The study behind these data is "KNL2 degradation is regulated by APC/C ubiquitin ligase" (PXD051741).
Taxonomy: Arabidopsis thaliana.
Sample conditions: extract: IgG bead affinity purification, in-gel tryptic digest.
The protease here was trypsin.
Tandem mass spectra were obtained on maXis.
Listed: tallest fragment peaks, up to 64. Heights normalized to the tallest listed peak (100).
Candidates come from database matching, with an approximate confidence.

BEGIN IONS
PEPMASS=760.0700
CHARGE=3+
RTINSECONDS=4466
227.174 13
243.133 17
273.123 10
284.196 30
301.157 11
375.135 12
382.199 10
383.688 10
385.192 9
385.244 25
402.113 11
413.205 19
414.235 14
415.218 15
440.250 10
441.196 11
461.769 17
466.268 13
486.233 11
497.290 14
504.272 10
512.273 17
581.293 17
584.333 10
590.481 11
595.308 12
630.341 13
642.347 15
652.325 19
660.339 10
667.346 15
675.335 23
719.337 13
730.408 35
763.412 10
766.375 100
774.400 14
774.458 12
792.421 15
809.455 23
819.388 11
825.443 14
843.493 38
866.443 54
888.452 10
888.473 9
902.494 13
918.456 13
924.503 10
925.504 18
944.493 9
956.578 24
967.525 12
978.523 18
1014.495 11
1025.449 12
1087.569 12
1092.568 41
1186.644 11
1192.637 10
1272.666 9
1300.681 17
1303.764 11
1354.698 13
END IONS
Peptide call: GIIEPISDVYVNLVNADFTAK - firm, 99%
Modified residues: none
Theoretical neutral mass: 2277.1893 Da
Mass error: -0.5 ppm
Measured neutral mass: 2277.188 Da
Ions assigned: y4 466.27 | y5 581.29 | y6 652.33 | y7 766.38 | y7^2+ 383.69 | y9 978.52 | y10 1092.57 | y12 1354.70 | b3 284.20 | b8 825.44 | b9 924.50 | b10 1087.57 | b11 1186.64 | b12 1300.68 | int. PISD 413.21 | int. ISDV 415.22 | int. PISDV 512.27 | int. PISDVY 675.34
Likely also present: QLINSGPVIASQLLLVDEVIR (3+, m/z 759.78): y6 730.41 | b8 809.46 | y7 843.49 | y8 956.58